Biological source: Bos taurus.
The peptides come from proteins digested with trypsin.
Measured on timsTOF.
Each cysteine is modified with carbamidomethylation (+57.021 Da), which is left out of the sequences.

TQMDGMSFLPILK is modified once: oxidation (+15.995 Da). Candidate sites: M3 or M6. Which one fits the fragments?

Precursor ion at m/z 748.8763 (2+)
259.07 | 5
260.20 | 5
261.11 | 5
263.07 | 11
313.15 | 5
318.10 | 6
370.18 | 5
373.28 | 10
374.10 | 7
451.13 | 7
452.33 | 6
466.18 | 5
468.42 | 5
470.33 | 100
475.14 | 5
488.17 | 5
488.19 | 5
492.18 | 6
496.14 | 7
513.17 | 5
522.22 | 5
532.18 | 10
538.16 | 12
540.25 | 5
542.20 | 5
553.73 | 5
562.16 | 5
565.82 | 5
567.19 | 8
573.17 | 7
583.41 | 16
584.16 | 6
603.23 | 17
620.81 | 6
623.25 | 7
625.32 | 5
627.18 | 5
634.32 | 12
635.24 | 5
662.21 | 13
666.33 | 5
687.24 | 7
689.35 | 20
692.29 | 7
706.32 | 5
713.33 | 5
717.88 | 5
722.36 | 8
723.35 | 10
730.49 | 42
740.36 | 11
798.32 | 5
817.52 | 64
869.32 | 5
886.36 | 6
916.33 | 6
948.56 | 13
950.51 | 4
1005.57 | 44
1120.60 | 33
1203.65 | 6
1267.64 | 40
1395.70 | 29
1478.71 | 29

Take y8 at 948.56, y9 at 1005.57 and y10 at 1120.60: this evidence fits M3 and not M6. The peptide is TQM(ox)DGMSFLPILK, with the modification on M3.

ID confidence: high, 99%
Fragment annotation: [(260.20, "y2"), (263.07, "int. M(ox)D"), (313.15, "b3-CH4SO"), (373.28, "y3"), (451.13, "int. M(ox)DGM"), (470.33, "y4"), (475.14, "b4-NH3"), (492.18, "b4"), (583.41, "y5"), (625.32, "y11-H2O 2+"), (634.32, "y11 2+"), (662.21, "b6-H2O"), (689.35, "y12-H2O 2+"), (730.49, "y6"), (740.36, "prec-NH3 2+"), (817.52, "y7"), (948.56, "y8"), (1005.57, "y9"), (1120.60, "y10"), (1267.64, "y11"), (1395.70, "y12")]